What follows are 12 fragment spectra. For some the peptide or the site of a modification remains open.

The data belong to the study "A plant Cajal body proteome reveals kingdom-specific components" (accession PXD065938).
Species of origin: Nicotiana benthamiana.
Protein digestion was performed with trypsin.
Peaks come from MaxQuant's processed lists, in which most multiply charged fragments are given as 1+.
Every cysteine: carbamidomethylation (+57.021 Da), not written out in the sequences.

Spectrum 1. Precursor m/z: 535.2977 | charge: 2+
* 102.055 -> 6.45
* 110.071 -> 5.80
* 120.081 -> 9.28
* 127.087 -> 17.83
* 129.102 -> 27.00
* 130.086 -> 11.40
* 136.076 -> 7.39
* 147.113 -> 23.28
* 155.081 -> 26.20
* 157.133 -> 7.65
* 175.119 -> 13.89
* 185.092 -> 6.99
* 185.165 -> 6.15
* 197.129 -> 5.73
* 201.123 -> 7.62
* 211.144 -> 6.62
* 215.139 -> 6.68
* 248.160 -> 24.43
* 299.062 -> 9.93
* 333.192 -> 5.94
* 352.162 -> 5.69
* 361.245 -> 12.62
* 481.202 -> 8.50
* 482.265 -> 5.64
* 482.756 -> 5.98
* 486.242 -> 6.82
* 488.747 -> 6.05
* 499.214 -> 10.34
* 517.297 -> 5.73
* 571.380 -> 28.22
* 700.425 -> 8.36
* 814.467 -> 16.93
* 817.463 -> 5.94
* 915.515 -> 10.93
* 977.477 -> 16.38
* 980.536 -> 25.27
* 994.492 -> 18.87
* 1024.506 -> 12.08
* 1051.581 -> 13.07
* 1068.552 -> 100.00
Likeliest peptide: [Delta:H(2)C(2)]-AGTNEPIITK (confidence 0.80); else something else (confidence 0.20)
Fragment matches: 102.055 imm. E, 127.087 a2, 129.102 y1-H2O, 130.086 y1-NH3, 147.113 y1, 155.081 b2, 248.160 y2, 352.162 b4-H2O, 361.245 y3, 481.202 b5-H2O, 499.214 b5, 571.380 y5, 700.425 y6, 814.467 y7, 915.515 y8

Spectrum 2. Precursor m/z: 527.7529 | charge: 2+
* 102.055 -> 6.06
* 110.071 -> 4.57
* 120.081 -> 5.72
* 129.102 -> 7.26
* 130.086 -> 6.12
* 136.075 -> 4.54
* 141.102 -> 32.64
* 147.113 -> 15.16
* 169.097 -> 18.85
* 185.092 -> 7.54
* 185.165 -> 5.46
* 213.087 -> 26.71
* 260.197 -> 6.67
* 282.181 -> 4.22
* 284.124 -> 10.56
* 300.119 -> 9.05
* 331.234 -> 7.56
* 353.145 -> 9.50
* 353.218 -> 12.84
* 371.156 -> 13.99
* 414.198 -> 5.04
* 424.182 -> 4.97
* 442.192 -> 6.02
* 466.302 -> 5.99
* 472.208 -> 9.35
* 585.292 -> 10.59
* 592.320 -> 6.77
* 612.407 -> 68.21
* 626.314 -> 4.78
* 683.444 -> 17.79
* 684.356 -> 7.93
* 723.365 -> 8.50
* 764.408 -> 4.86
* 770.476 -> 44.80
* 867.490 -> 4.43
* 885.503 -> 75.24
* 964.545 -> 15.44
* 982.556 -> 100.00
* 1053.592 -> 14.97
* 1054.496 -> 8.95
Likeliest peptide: SDSPFTFPR via the M+1 peak (confidence 0.45); else DINGGKCYK (confidence 0.05); else something else (confidence 0.50)
Fragment matches under the best match: 120.081 imm. F, 764.408 y6

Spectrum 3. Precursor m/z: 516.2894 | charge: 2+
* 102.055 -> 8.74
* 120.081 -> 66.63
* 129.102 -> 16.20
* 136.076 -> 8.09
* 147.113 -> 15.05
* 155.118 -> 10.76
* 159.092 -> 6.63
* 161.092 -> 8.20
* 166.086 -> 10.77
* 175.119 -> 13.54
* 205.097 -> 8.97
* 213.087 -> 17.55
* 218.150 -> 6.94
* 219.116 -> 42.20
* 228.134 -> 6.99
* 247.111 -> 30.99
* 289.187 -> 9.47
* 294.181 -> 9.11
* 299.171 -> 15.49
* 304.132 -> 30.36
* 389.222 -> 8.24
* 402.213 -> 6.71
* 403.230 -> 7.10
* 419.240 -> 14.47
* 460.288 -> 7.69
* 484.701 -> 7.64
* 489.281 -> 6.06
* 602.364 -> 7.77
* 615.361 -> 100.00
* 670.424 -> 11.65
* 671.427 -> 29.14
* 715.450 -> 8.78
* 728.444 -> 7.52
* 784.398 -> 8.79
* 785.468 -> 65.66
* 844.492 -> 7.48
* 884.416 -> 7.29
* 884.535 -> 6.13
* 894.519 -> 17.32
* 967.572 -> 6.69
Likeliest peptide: M[Oxidation]VGLPVPFR (confidence 0.99)
Fragment matches: 120.081 imm. F, 175.119 y1, 219.116 a2, 247.111 b2, 294.181 int(PVP), 304.132 b3, 402.213 y3-NH3, 419.240 y3, 615.361 y5, 728.444 y6, 785.468 y7, 884.535 y8

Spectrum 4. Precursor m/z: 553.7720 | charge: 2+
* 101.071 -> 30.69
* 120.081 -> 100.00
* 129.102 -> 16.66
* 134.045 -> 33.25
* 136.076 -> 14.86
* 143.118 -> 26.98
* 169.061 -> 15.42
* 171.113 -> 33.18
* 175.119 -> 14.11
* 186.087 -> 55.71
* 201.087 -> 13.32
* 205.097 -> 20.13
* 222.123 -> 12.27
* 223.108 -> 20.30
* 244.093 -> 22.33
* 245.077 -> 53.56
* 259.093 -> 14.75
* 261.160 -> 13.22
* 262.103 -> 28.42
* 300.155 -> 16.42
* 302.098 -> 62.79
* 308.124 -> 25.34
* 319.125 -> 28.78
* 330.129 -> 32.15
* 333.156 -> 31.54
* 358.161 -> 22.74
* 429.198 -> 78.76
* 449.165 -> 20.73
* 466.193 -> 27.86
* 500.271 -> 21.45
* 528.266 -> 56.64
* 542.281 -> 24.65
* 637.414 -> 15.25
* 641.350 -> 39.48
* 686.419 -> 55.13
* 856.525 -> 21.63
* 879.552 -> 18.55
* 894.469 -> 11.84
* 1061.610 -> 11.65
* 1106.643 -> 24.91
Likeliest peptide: VAEEVIFGQD (confidence 0.99)
Fragment matches: 101.071 imm. Q, 120.081 imm. F, 134.045 y1, 143.118 a2, 171.113 b2, 186.087 int(GQ), 201.087 int(AE), 205.097 int(FG), 244.093 y2-H2O, 245.077 y2-NH3, 259.093 int(EE), 261.160 int(IF), 262.103 y2, 300.155 b3, 302.098 y3-NH3, 319.125 y3, 330.129 int(AEE), 333.156 int(FGQ), 358.161 int(EEV), 429.198 b4, 449.165 y4-NH3, 466.193 y4, 500.271 a5, 528.266 b5, 641.350 b6

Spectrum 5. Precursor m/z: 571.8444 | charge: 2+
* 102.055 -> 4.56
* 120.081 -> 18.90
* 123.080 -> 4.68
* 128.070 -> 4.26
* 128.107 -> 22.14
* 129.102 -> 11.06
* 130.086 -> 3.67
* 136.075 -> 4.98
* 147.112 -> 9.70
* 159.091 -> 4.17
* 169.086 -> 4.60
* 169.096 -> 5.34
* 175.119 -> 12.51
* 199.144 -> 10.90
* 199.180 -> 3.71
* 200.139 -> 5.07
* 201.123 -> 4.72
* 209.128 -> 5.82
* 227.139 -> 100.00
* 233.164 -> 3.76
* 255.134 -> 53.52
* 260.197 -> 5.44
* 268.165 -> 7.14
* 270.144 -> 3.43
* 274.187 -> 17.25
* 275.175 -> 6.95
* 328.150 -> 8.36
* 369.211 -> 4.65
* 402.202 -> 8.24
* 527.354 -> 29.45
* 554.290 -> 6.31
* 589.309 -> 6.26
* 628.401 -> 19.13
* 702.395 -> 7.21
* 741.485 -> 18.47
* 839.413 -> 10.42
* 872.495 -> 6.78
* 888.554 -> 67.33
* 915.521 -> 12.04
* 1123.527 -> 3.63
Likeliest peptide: [Delta:H(2)C(2)]-EVFLTPAVLK (confidence 0.85); else something else (confidence 0.15)
Fragment matches: 102.055 imm. E, 120.081 imm. F, 128.070 a1, 129.102 y1-H2O, 130.086 y1-NH3, 147.112 y1, 169.096 int(PA), 227.139 a2, 255.134 b2, 260.197 y2, 268.165 int(PAV), 270.144 int(TPA), 369.211 int(TPAV), 402.202 b3, 527.354 y5, 628.401 y6, 741.485 y7, 888.554 y8

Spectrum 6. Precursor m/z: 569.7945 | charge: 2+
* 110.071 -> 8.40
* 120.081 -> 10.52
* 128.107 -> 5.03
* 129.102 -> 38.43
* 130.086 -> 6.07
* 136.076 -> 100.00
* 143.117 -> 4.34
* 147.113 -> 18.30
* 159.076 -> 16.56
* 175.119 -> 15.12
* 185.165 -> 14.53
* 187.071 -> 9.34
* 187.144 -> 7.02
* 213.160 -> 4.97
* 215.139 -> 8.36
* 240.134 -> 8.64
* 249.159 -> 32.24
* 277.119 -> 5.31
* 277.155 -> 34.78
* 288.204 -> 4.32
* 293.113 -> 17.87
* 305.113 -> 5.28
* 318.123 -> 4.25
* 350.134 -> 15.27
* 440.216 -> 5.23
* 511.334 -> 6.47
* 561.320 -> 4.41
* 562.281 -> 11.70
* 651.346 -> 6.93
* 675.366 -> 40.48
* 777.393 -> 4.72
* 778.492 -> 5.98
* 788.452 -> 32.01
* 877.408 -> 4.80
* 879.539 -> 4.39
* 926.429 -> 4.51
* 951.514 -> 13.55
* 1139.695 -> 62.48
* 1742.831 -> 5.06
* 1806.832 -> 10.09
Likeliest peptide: DAYLLNEATK via the M+1 peak (confidence 0.99)
Fragment matches: 129.102 y1-H2O, 130.086 y1-NH3, 136.076 imm. Y, 147.113 y1, 159.076 a2, 187.071 b2, 249.159 int(YL-CO), 277.155 int(YL), 350.134 b3, 562.281 y5, 675.366 y6, 788.452 y7, 951.514 y8

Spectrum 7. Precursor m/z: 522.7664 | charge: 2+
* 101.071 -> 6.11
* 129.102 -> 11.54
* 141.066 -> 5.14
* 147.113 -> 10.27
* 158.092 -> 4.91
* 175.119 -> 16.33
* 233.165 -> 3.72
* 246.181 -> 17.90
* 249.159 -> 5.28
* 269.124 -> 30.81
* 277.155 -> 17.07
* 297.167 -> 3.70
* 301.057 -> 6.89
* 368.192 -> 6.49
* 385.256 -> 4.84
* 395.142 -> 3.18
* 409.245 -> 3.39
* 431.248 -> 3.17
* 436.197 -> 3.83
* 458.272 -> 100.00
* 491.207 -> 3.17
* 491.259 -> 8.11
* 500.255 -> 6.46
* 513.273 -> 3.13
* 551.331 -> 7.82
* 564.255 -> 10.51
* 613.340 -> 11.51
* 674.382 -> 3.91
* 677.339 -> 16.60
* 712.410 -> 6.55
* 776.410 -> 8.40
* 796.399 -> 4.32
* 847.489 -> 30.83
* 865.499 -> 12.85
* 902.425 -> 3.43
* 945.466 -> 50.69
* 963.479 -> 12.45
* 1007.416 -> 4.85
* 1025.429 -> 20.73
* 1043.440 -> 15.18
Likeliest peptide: [Delta:H(2)C(2)]-GGQVIQNM[Oxidation]R (confidence 0.85); else something else (confidence 0.15)
Fragment matches: 101.071 imm. Q, 141.066 b2, 158.092 y1-NH3, 175.119 y1, 269.124 b3, 368.192 b4, 436.197 y3, 500.255 y4-CH4SO, 564.255 y4, 613.340 y5-CH4SO, 677.339 y5, 712.410 y6-CH4SO, 776.410 y6

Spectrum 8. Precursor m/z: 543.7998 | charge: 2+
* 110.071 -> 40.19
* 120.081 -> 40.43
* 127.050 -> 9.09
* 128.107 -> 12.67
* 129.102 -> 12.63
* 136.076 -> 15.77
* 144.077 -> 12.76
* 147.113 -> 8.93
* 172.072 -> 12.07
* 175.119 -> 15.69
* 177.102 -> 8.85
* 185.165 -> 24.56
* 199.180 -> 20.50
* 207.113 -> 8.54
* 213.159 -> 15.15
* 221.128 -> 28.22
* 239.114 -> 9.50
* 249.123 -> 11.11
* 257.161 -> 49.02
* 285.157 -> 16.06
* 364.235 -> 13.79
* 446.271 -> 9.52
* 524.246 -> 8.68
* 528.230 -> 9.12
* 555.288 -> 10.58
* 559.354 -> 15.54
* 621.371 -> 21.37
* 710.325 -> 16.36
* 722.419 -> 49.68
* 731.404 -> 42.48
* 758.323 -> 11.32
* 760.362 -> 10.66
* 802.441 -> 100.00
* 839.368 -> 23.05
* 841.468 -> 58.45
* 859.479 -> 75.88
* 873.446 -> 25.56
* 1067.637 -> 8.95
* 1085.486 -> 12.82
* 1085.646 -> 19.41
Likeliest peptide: VLLDNDQLR via the M+1 peak (confidence 0.30); else something else (confidence 0.70)
Fragment matches: 175.119 y1, 185.165 a2, 213.159 b2, 760.362 y6, 873.446 y7

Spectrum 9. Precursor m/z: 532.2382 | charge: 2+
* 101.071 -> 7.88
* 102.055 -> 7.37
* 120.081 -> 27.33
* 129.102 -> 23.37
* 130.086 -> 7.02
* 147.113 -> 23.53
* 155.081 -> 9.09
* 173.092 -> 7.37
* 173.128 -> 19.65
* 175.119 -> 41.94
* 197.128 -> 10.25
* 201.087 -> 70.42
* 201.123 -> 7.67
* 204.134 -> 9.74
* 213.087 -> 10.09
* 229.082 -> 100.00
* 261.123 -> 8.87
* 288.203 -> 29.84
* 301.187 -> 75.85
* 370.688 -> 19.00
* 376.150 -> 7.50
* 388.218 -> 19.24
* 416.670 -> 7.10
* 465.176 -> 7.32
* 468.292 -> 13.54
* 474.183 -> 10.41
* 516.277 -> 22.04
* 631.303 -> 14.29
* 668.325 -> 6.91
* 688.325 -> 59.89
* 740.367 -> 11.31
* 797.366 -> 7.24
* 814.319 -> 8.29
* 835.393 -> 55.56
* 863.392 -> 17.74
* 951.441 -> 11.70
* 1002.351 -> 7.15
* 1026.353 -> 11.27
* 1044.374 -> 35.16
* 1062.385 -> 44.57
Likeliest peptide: [Delta:H(2)C(2)]-SDFGDGASPGK (confidence 0.80); else something else (confidence 0.20)
Fragment matches: 120.081 imm. F, 129.102 y1-H2O, 130.086 y1-NH3, 147.113 y1, 155.081 int(PG), 201.087 a2, 204.134 y2, 229.082 b2, 301.187 y3, 376.150 b3, 388.218 y4, 516.277 y6, 631.303 y7, 688.325 y8, 835.393 y9

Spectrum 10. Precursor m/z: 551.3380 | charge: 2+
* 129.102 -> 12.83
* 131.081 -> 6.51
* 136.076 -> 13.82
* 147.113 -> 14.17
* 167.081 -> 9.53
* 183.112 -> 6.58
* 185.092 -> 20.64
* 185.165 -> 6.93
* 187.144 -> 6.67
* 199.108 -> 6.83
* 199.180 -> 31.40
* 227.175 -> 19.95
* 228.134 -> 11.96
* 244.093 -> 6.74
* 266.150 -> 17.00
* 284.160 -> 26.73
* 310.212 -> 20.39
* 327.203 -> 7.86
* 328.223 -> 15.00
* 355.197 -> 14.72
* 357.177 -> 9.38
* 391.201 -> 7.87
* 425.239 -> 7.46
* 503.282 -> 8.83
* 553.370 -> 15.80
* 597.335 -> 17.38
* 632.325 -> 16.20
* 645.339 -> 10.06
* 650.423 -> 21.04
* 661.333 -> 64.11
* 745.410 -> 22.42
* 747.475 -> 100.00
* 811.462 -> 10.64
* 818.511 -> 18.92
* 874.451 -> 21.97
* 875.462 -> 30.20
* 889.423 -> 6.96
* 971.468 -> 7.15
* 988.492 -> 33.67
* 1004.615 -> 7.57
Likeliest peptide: PSVAPPPPVIK (confidence 0.99)
Fragment matches: 129.102 y1-H2O, 147.113 y1, 167.081 b2-H2O, 185.092 b2, 266.150 b3-H2O, 284.160 b3, 310.212 int(PVI), 327.203 a4, 355.197 b4, 553.370 y5, 650.423 y6, 747.475 y7, 818.511 y8, 1004.615 y10

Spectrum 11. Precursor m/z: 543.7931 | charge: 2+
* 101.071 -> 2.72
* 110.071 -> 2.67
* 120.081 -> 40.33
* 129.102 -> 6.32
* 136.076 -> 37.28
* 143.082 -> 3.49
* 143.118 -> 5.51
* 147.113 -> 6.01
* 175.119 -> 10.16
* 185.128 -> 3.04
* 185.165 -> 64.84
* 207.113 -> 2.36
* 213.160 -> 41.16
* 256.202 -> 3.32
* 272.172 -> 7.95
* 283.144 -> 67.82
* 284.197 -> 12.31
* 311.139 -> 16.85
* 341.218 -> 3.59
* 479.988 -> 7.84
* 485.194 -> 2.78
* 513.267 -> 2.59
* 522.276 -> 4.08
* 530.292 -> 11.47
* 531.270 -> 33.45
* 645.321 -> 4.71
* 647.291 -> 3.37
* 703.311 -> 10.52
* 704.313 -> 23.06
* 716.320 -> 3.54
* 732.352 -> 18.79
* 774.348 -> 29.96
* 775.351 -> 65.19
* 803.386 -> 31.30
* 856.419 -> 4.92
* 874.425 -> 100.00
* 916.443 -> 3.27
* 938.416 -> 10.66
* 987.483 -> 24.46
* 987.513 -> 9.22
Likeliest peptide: VLAASNPGTQ[Deamidated]K (confidence 0.60); else VLAASN[Deamidated]PGTQK (confidence 0.35)
Fragment matches under the best match: 129.102 y1-H2O, 143.082 int(AA), 147.113 y1, 185.128 int(LA), 185.165 a2, 213.160 b2, 256.202 a3, 284.197 b3, 513.267 y5-H2O, 645.321 y6, 732.352 y7, 803.386 y8, 856.419 y9-H2O, 874.425 y9, 987.513 y10

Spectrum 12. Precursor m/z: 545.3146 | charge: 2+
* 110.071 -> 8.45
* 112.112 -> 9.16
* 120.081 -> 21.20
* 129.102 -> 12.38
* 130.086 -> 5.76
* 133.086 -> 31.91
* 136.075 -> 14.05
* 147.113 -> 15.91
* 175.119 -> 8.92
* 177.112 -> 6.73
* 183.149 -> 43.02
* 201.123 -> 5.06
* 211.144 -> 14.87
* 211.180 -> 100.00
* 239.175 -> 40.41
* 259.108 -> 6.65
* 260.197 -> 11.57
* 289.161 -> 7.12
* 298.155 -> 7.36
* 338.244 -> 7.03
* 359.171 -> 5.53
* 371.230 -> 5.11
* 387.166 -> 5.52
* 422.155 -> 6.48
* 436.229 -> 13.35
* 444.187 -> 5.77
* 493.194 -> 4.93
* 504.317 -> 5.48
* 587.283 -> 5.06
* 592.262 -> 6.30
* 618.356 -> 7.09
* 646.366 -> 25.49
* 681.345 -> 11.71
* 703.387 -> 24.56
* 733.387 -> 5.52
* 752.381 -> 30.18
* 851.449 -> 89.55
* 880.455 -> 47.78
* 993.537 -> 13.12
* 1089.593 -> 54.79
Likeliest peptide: [Delta:H(2)C(2)]-LVVAYEELK (confidence 0.80); else something else (confidence 0.20)
Fragment matches: 112.112 a1, 129.102 y1-H2O, 130.086 y1-NH3, 136.075 imm. Y, 147.113 y1, 211.180 a2, 239.175 b2, 260.197 y2, 338.244 b3, 371.230 y3-H2O, 422.155 int(YEE), 493.194 int(AYEE), 681.345 y5, 752.381 y6, 851.449 y7